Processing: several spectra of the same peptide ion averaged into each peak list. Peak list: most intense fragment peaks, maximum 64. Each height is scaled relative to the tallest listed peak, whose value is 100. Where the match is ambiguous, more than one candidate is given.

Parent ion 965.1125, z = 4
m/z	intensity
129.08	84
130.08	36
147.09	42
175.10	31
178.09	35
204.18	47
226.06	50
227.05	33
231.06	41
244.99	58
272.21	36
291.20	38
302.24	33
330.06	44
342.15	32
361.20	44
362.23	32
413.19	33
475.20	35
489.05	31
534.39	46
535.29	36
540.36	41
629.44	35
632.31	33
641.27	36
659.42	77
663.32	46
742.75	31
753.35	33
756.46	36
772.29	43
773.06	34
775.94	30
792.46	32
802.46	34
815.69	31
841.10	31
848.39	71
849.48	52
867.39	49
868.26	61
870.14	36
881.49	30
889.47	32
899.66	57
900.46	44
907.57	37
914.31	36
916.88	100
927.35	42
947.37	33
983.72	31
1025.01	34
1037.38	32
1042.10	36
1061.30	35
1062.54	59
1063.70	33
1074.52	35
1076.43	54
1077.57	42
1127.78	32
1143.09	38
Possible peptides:
1) TEAEEVVVEDEEDDDDEDDEDDDELDGQEGDASGK, 0.90
Mods: none
Formula: C149H221N37O83
Calculated monoisotopic mass: 3856.4210 Da
Residues whose order the peaks leave open: T1-E2, E4-V6, V7-E24, L25-D26, G27-Q28, G30-A32
Marked peaks: 147.09 = y(1); 204.18 = y(2); 231.06 = b(2); 291.20 = y(3); 302.24 = b(3); 534.39 = y(6); 659.42 = b(6); 663.32 = y(7); 848.39 = y(9); 1076.43 = y(11)

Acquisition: organism=Zea mays. The method of fragmentation was HCD. Fragment tolerance: 0.5 m/z.